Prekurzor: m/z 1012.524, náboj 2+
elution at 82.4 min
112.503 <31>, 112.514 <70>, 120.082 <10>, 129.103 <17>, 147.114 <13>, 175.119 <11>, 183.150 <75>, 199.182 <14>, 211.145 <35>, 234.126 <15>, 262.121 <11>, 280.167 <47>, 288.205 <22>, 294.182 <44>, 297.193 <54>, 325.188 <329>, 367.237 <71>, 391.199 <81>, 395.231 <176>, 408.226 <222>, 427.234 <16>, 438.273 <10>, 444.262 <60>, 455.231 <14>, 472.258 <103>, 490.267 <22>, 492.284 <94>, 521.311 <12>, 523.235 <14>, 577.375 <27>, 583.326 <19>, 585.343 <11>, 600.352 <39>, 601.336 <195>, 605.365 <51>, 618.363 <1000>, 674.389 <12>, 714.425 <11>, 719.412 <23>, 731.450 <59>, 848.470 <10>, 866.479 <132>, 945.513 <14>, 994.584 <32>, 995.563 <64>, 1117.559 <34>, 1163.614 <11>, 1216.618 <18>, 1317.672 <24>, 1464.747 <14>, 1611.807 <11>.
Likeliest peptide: ILGEFFTVGDQLTEADIR
Certainty: 0.90
Formula: C91H142N22O30 | Calculated mass: 2023.0262 Da | Intensity explained: 10% | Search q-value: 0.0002 | From protein: Glutathione S-transferase omega-like 2 (ECM4, P36156) | Observed mass: 2023.033 Da
Identified fragments:
175.119  y1
288.205  y2
945.513  y8
1117.559  y10
1216.618  y11
1317.672  y12
1464.747  y13
1611.807  y14
395.231  b4-H2O
199.182  a2
120.082  immonium F

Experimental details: Sample organism: Saccharomyces cerevisiae. Conditions of this sample: material: mitochondria; genotype: wild type; method: Orbitrap Exploris 480, DDA positive mode. For digestion, trypsin was used. Fragmentation used: HCD.